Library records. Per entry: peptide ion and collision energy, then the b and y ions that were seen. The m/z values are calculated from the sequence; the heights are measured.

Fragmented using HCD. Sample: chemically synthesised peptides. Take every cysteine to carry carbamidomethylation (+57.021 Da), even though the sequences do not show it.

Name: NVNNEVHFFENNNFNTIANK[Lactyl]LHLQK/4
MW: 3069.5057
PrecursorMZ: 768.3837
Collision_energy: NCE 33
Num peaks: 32
147.113 29 y1
214.119 37 b2
275.171 9 y2
328.162 3 b3
388.255 19 y3
419.761 3 y6++
442.204 2 b4
476.782 4 y7++
512.301 11 y8++
525.314 36 y4
568.843 6 y9++
571.247 2 b5
619.367 5 y10++
638.398 21 y5
676.388 14 y11++
729.823 2 b12++
749.922 5 y12++
786.845 4 b13++
807.374 2 b7
838.515 12 y6
952.557 38 y7
954.443 3 b8
1023.595 100 y8
1101.511 3 b9
1136.679 28 y9
1201.106 6 y19++
1230.554 3 b10
1237.726 23 y10
1250.640 4 y20++
1344.597 3 b11
1351.769 26 y11
1498.838 4 y12

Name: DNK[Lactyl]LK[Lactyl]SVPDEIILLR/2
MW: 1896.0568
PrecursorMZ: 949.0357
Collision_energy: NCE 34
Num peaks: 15
175.119 23 y1
230.077 4 b2
288.203 8 y2
401.287 7 y3
430.193 92 b3
514.371 4 y4
543.277 9 b4
627.455 5 y5
743.393 6 b5
756.498 21 y6
968.578 100 y8
1067.646 20 y9
1154.678 71 y10
1354.794 40 y11
1467.878 17 y12

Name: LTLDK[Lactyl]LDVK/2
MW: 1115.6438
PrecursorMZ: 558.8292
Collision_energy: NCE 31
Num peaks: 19
147.113 34 y1
215.139 81 b2
246.181 52 y2
322.187 1 b5++
328.223 1 b3
337.708 1 y5++
361.208 25 y3
395.221 1 y6++
443.250 4 b4
451.763 13 y7++
474.292 31 y4
485.776 1 b8++
502.287 4 y8++
674.408 36 y5
789.435 81 y6
871.477 2 b7
902.519 100 y7
970.546 1 b8
1003.567 49 y8

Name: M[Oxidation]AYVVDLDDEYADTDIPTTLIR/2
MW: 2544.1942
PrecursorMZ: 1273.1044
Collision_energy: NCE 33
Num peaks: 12
175.119 38 y1
219.080 52 b2
382.143 91 b3
481.212 32 b4
700.435 100 y6
813.519 63 y7
1029.594 36 y9
1215.658 24 y11
1378.721 24 y12
1507.764 27 y13
1737.818 31 y15
1850.902 15 y16